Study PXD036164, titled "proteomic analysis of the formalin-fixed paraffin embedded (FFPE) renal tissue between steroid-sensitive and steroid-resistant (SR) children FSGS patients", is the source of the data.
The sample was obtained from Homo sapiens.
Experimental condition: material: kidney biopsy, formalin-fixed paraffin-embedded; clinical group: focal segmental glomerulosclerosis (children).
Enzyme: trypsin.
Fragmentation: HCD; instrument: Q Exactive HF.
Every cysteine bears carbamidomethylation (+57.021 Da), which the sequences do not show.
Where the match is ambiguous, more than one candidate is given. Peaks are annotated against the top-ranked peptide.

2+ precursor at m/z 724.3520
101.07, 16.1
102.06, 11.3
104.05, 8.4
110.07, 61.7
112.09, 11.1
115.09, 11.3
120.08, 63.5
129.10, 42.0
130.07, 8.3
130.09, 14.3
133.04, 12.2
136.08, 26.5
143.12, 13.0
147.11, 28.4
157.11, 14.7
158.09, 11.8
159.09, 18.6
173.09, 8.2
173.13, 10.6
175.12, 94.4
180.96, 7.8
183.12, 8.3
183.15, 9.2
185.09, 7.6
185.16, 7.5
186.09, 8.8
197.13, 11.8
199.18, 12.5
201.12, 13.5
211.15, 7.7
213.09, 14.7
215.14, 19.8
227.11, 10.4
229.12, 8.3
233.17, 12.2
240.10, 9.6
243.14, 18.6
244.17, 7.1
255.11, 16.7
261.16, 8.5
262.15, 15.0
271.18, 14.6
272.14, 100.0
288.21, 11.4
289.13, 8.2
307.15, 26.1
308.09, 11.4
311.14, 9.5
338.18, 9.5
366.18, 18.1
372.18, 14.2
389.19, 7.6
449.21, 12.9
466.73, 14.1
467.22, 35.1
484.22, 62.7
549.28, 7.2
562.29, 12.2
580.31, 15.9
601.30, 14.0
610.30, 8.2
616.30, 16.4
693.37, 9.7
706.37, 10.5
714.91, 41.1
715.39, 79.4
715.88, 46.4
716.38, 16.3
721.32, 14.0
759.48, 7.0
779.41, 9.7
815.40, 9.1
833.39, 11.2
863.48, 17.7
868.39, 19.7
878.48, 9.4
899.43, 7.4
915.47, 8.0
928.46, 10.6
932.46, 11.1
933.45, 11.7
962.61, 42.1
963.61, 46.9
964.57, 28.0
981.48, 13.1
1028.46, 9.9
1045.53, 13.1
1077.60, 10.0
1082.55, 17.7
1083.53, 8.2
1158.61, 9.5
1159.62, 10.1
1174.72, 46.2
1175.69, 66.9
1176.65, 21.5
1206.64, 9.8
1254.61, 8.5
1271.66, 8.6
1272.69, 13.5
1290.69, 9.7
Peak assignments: y1+ +K = 147.11; y2+ +C = 307.15; y4+ +EL = 549.28; y6+ +GD = 721.32; y7+ +F = 868.39; y8+ +L = 981.48; y10++ +HT = 610.30; b2+ +(fo)-SL = 229.12; b3+ +H = 366.18; b4+ +T = 467.22; b5+ +L = 580.31; b8+ +FGD = 899.43; b9+ +E = 1028.46; y1-H2O+ = 129.10; y1-NH3+ = 130.09; y10-H2O++ = 601.30; b4-H2O+ = 449.21; b5-H2O+ = 562.29; a2+ = 201.12; a3+ = 338.18; Imm-E = 102.06; Imm-H = 110.07; Imm-F = 120.08; Imm-C(cam) = 133.04
Peptide call: (fo)-SLHTLFGDELCK
Match confidence: 0.75
Lower-ranked matches: n/a